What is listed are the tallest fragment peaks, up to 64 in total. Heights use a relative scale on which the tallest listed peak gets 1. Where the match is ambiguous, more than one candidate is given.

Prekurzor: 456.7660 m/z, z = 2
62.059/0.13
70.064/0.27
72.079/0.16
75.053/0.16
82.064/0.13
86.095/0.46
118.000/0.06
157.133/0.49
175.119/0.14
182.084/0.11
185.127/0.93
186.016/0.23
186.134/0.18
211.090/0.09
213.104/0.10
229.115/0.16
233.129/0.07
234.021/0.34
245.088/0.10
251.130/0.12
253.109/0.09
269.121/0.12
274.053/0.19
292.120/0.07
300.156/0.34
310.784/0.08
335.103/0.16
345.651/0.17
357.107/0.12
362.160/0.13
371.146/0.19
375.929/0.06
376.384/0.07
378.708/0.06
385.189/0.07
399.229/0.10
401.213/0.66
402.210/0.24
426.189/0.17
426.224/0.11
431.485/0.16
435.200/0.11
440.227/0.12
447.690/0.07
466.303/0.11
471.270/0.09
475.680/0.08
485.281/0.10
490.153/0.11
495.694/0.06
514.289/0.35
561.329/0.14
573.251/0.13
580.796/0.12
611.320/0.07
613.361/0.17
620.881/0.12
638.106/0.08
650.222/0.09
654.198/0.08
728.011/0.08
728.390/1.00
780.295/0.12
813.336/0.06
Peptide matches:
  ALDVLPER: probable
Elemental formula: C40H69N11O13
Intensity explained: 47%
Precursor neutral mass: 911.517 Da
Interpreted peaks:
62.059/0.13 [?]
70.064/0.27 [immonium P]
72.079/0.16 [immonium V]
75.053/0.16 [?]
82.064/0.13 [?]
86.095/0.46 [immonium L/I]
118.000/0.06 [?]
157.133/0.49 [a2]
175.119/0.14 [y1]
182.084/0.11 [?]
185.127/0.93 [b2]
186.016/0.23 [?]
186.134/0.18 [?]
211.090/0.09 [?]
213.104/0.10 [?]
229.115/0.16 [int LD]
233.129/0.07 [?]
234.021/0.34 [?]
245.088/0.10 [?]
251.130/0.12 [?]
253.109/0.09 [?]
269.121/0.12 [?]
274.053/0.19 [?]
292.120/0.07 [?]
300.156/0.34 [b3]
310.784/0.08 [?]
335.103/0.16 [?]
345.651/0.17 [?]
357.107/0.12 [?]
362.160/0.13 [?]
371.146/0.19 [?]
375.929/0.06 [?]
376.384/0.07 [?]
378.708/0.06 [?]
385.189/0.07 [?]
399.229/0.10 [b4]
401.213/0.66 [y3]
402.210/0.24 [?]
426.189/0.17 [?]
426.224/0.11 [?]
431.485/0.16 [?]
435.200/0.11 [?]
440.227/0.12 [?]
447.690/0.07 [?]
466.303/0.11 [?]
471.270/0.09 [?]
475.680/0.08 [?]
485.281/0.10 [?]
490.153/0.11 [?]
495.694/0.06 [?]
514.289/0.35 [y4]
561.329/0.14 [?]
573.251/0.13 [?]
580.796/0.12 [?]
611.320/0.07 [?]
613.361/0.17 [y5]
620.881/0.12 [?]
638.106/0.08 [?]
650.222/0.09 [?]
654.198/0.08 [?]
728.011/0.08 [?]
728.390/1.00 [y6]
780.295/0.12 [?]
813.336/0.06 [?]

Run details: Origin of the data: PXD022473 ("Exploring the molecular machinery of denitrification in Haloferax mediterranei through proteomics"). In terms of species, the sample is from Haloferax mediterranei ATCC 33500. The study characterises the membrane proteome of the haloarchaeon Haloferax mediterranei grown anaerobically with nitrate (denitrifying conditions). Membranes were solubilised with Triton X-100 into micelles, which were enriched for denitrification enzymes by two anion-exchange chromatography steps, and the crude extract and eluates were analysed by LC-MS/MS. Sample conditions: strain: R-4 (ATCC 33500); material: membrane fraction (detergent micelles); genotype: wild type; treatment: anaerobic with 50 mM nitrate (denitrifying); time: 6 days anaerobic incubation; medium: 20% salt water with 0.5% yeast extract; extract: Triton X-100 solubilised membrane proteins; method: reversed-phase peptide LC, positive ESI QTOF, Auto MS/MS. Protease: trypsin. Peptide fragmentation: CID.